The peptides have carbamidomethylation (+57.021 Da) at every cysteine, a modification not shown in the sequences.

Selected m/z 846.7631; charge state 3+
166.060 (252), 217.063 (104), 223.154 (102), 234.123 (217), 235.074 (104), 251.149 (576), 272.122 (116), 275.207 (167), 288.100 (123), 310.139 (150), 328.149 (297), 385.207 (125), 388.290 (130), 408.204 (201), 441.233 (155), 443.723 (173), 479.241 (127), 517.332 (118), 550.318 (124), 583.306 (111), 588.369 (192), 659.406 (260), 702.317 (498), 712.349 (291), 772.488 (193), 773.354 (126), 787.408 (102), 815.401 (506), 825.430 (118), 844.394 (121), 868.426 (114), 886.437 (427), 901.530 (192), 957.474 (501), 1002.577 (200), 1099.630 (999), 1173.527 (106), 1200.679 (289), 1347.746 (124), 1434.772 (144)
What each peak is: 275.207 is y2 +KK, 388.290 is y3 +I, 517.332 is y4 +E, 588.369 is y5 +A, 659.406 is y6 +A, 772.488 is y7 +I, 901.530 is y8 +E, 1002.577 is y9 +T, 1099.630 is y10 +P, 550.318 is y10^2, 1200.679 is y11 +T, 1347.746 is y12 +F, 1434.772 is y13 +S, 251.149 is b2 +IH, 702.317 is b6, 815.401 is b7 +L, 408.204 is b7^2, 886.437 is b8 +A, 443.723 is b8^2, 957.474 is b9 +A, 479.241 is b9^2, 868.426 is b8-18, 1173.527 is b11-18, 223.154 is a2, 787.408 is a7, 825.430 is prec-64^3, 217.063 is int. M[Oxidation]S-18, 235.074 is int. M[Oxidation]S, 272.122 is int. AAE, 310.139 is int. PTE-18, 328.149 is int. PTE, 385.207 is int. EIAA, 441.233 is int. PTEI, 583.306 is int. PTEIAA
Proposed peptide: IHSSYNLAAM[Oxidation]SFTPTEIAAEIKK (confidence 0.99)
Modified residues: oxidation on M10 | Formula: C113H180N28O36S | Calculated monoisotopic mass: 2537.2836 Da | Error: -6.3 ppm | Explained intensity: 87% | Cleavages seen: 17 of 22 | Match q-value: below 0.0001 | Species: Flavobacterium johnsoniae | Observed mass: 2537.267 Da

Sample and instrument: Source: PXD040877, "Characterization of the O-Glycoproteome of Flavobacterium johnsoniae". Material from Flavobacterium johnsoniae UW101 was analysed. Sample details: strain: UW101; material: soluble fraction; extract: SDS-PAGE gel bands, trypsin digest. enzyme=trypsin. The mass spectrometer was Orbitrap Fusion Lumos.